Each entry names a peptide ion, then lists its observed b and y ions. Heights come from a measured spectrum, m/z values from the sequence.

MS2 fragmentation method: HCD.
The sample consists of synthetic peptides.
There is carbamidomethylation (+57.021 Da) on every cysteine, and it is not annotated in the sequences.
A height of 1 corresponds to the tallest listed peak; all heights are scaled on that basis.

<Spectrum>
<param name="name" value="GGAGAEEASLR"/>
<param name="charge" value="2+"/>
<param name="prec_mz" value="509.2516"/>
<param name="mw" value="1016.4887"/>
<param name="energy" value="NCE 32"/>
<data>
<ion mz="115.050" ab="0.060" annotation="b(2)"/>
<ion mz="175.119" ab="0.157" annotation="y(1)"/>
<ion mz="186.087" ab="0.218" annotation="b(3)"/>
<ion mz="243.109" ab="0.228" annotation="b(4)"/>
<ion mz="288.203" ab="0.082" annotation="y(2)"/>
<ion mz="314.146" ab="0.154" annotation="b(5)"/>
<ion mz="352.682" ab="0.022" annotation="y(6)++"/>
<ion mz="375.235" ab="0.232" annotation="y(3)"/>
<ion mz="388.201" ab="0.022" annotation="y(7)++"/>
<ion mz="416.712" ab="0.013" annotation="y(8)++"/>
<ion mz="443.188" ab="0.018" annotation="b(6)"/>
<ion mz="446.272" ab="0.540" annotation="y(4)"/>
<ion mz="452.230" ab="0.023" annotation="y(9)++"/>
<ion mz="480.741" ab="0.005" annotation="y(10)++"/>
<ion mz="572.231" ab="0.008" annotation="b(7)"/>
<ion mz="575.315" ab="0.742" annotation="y(5)"/>
<ion mz="643.268" ab="0.003" annotation="b(8)"/>
<ion mz="704.357" ab="1.000" annotation="y(6)"/>
<ion mz="775.394" ab="0.397" annotation="y(7)"/>
<ion mz="832.416" ab="0.678" annotation="y(8)"/>
<ion mz="903.453" ab="0.046" annotation="y(9)"/>
</data>
</Spectrum>

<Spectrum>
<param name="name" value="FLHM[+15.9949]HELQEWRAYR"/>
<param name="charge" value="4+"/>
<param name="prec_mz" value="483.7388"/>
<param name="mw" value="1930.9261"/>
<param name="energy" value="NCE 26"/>
<data>
<ion mz="175.119" ab="0.030" annotation="y(1)"/>
<ion mz="261.160" ab="0.073" annotation="b(2)"/>
<ion mz="341.660" ab="0.059" annotation="b(5)++"/>
<ion mz="376.204" ab="0.328" annotation="y(5)++"/>
<ion mz="398.219" ab="0.019" annotation="b(3)"/>
<ion mz="406.181" ab="0.041" annotation="b(6)++"/>
<ion mz="440.725" ab="0.021" annotation="y(6)++"/>
<ion mz="462.723" ab="0.027" annotation="b(7)++"/>
<ion mz="463.234" ab="0.051" annotation="y(10)+++"/>
<ion mz="504.754" ab="0.182" annotation="y(7)++"/>
<ion mz="512.245" ab="0.110" annotation="y(11)+++"/>
<ion mz="526.753" ab="0.020" annotation="b(8)++"/>
<ion mz="557.932" ab="1.000" annotation="y(12)+++"/>
<ion mz="561.296" ab="0.340" annotation="y(8)++"/>
<ion mz="591.274" ab="0.059" annotation="b(9)++"/>
<ion mz="595.627" ab="0.199" annotation="y(13)+++"/>
<ion mz="625.817" ab="0.232" annotation="y(9)++"/>
<ion mz="694.347" ab="0.194" annotation="y(10)++"/>
<ion mz="767.865" ab="0.072" annotation="y(11)++"/>
</data>
</Spectrum>

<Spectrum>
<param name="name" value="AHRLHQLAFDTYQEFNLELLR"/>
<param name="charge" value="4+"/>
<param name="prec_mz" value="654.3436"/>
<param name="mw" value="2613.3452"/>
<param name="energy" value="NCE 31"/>
<data>
<ion mz="175.119" ab="0.251" annotation="y(1)"/>
<ion mz="209.103" ab="0.060" annotation="b(2)"/>
<ion mz="288.203" ab="0.129" annotation="y(2)"/>
<ion mz="322.211" ab="0.015" annotation="y(5)++"/>
<ion mz="365.204" ab="0.069" annotation="b(3)"/>
<ion mz="372.207" ab="0.165" annotation="b(6)++"/>
<ion mz="397.212" ab="0.021" annotation="b(10)+++"/>
<ion mz="401.287" ab="0.399" annotation="y(3)"/>
<ion mz="428.749" ab="0.175" annotation="b(7)++"/>
<ion mz="430.895" ab="0.032" annotation="b(11)+++"/>
<ion mz="452.766" ab="0.026" annotation="y(7)++"/>
<ion mz="464.267" ab="0.470" annotation="b(8)++"/>
<ion mz="478.288" ab="0.055" annotation="b(4)"/>
<ion mz="530.330" ab="0.661" annotation="y(4)"/>
<ion mz="537.801" ab="0.204" annotation="b(9)++"/>
<ion mz="570.950" ab="0.024" annotation="b(14)+++"/>
<ion mz="595.315" ab="0.826" annotation="b(10)++"/>
<ion mz="615.347" ab="0.215" annotation="b(5)"/>
<ion mz="643.414" ab="0.558" annotation="y(5)"/>
<ion mz="645.839" ab="1.000" annotation="b(11)++"/>
<ion mz="695.682" ab="0.022" annotation="b(17)+++"/>
<ion mz="713.372" ab="0.226" annotation="y(11)++"/>
<ion mz="727.370" ab="0.387" annotation="b(12)++"/>
<ion mz="743.406" ab="0.130" annotation="b(6)"/>
<ion mz="757.457" ab="0.819" annotation="y(6)"/>
<ion mz="791.400" ab="0.494" annotation="b(13)++"/>
<ion mz="855.921" ab="0.600" annotation="b(14)++"/>
<ion mz="904.525" ab="0.639" annotation="y(7)"/>
<ion mz="927.527" ab="0.130" annotation="b(8)"/>
<ion mz="929.455" ab="0.034" annotation="b(15)++"/>
<ion mz="986.477" ab="0.106" annotation="b(16)++"/>
<ion mz="1033.568" ab="0.511" annotation="y(8)"/>
<ion mz="1074.596" ab="0.029" annotation="b(9)"/>
<ion mz="1161.626" ab="0.111" annotation="y(9)"/>
<ion mz="1189.623" ab="0.034" annotation="b(10)"/>
</data>
</Spectrum>

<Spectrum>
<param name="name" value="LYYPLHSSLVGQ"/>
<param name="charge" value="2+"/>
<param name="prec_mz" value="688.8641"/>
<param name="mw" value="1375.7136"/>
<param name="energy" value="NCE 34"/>
<data>
<ion mz="147.076" ab="0.538" annotation="y(1)"/>
<ion mz="204.098" ab="1.000" annotation="y(2)"/>
<ion mz="277.155" ab="0.654" annotation="b(2)"/>
<ion mz="303.166" ab="0.100" annotation="y(3)"/>
<ion mz="416.250" ab="0.010" annotation="y(4)"/>
<ion mz="437.727" ab="0.003" annotation="b(7)++"/>
<ion mz="440.218" ab="0.043" annotation="b(3)"/>
<ion mz="469.259" ab="0.004" annotation="y(9)++"/>
<ion mz="481.243" ab="0.005" annotation="b(8)++"/>
<ion mz="503.282" ab="0.006" annotation="y(5)"/>
<ion mz="537.271" ab="0.024" annotation="b(4)"/>
<ion mz="590.314" ab="0.009" annotation="y(6)"/>
<ion mz="650.355" ab="0.012" annotation="b(5)"/>
<ion mz="727.373" ab="0.082" annotation="y(7)"/>
<ion mz="787.414" ab="0.071" annotation="b(6)"/>
<ion mz="840.457" ab="0.014" annotation="y(8)"/>
<ion mz="874.446" ab="0.046" annotation="b(7)"/>
<ion mz="937.510" ab="0.187" annotation="y(9)"/>
<ion mz="961.478" ab="0.094" annotation="b(8)"/>
<ion mz="1074.562" ab="0.112" annotation="b(9)"/>
<ion mz="1100.573" ab="0.114" annotation="y(10)"/>
<ion mz="1173.630" ab="0.069" annotation="b(10)"/>
<ion mz="1230.652" ab="0.022" annotation="b(11)"/>
<ion mz="1263.637" ab="0.011" annotation="y(11)"/>
</data>
</Spectrum>

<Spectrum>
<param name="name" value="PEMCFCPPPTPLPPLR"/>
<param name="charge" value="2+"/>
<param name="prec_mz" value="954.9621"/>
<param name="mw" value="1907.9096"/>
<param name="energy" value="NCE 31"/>
<data>
<ion mz="175.119" ab="0.026" annotation="y(1)"/>
<ion mz="227.103" ab="0.162" annotation="b(2)"/>
<ion mz="358.143" ab="0.096" annotation="b(3)"/>
<ion mz="482.309" ab="0.162" annotation="y(4)"/>
<ion mz="494.303" ab="0.043" annotation="y(9)++"/>
<ion mz="518.174" ab="0.106" annotation="b(4)"/>
<ion mz="542.829" ab="0.066" annotation="y(10)++"/>
<ion mz="665.242" ab="0.071" annotation="b(5)"/>
<ion mz="692.445" ab="0.091" annotation="y(6)"/>
<ion mz="825.273" ab="0.095" annotation="b(6)"/>
<ion mz="890.546" ab="0.057" annotation="y(8)"/>
<ion mz="922.326" ab="0.018" annotation="b(7)"/>
<ion mz="987.599" ab="0.200" annotation="y(9)"/>
<ion mz="1019.378" ab="0.015" annotation="b(8)"/>
<ion mz="1084.651" ab="1.000" annotation="y(10)"/>
<ion mz="1244.682" ab="0.188" annotation="y(11)"/>
<ion mz="1391.750" ab="0.044" annotation="y(12)"/>
<ion mz="1551.781" ab="0.024" annotation="y(13)"/>
<ion mz="1682.822" ab="0.017" annotation="y(14)"/>
</data>
</Spectrum>

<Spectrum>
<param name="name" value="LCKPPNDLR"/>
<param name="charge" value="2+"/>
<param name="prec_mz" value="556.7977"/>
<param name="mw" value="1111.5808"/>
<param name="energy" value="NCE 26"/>
<data>
<ion mz="175.119" ab="0.036" annotation="y(1)"/>
<ion mz="274.122" ab="0.463" annotation="b(2)"/>
<ion mz="288.203" ab="0.289" annotation="y(2)"/>
<ion mz="356.193" ab="0.054" annotation="y(6)++"/>
<ion mz="402.217" ab="0.077" annotation="b(3)"/>
<ion mz="403.230" ab="0.016" annotation="y(3)"/>
<ion mz="420.240" ab="0.201" annotation="y(7)++"/>
<ion mz="499.270" ab="0.017" annotation="b(4)"/>
<ion mz="500.256" ab="0.079" annotation="y(8)++"/>
<ion mz="614.326" ab="0.043" annotation="y(5)"/>
<ion mz="711.378" ab="1.000" annotation="y(6)"/>
<ion mz="825.392" ab="0.117" annotation="b(7)"/>
<ion mz="839.473" ab="0.198" annotation="y(7)"/>
</data>
</Spectrum>

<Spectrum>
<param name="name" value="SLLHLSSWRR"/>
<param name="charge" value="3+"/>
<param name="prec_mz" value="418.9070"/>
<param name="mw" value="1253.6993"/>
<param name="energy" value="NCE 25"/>
<data>
<ion mz="175.119" ab="0.033" annotation="y(1)"/>
<ion mz="201.123" ab="0.156" annotation="b(2)"/>
<ion mz="302.669" ab="0.005" annotation="y(4)++"/>
<ion mz="314.207" ab="0.011" annotation="b(3)"/>
<ion mz="346.185" ab="0.039" annotation="y(5)++"/>
<ion mz="402.727" ab="0.151" annotation="y(6)++"/>
<ion mz="451.266" ab="0.015" annotation="b(4)"/>
<ion mz="462.751" ab="0.025" annotation="b(8)++"/>
<ion mz="471.257" ab="0.512" annotation="y(7)++"/>
<ion mz="527.799" ab="1.000" annotation="y(8)++"/>
<ion mz="540.801" ab="0.004" annotation="b(9)++"/>
<ion mz="564.350" ab="0.005" annotation="b(5)"/>
<ion mz="584.341" ab="0.037" annotation="y(9)++"/>
<ion mz="651.382" ab="0.005" annotation="b(6)"/>
<ion mz="691.363" ab="0.007" annotation="y(5)"/>
<ion mz="804.448" ab="0.006" annotation="y(6)"/>
</data>
</Spectrum>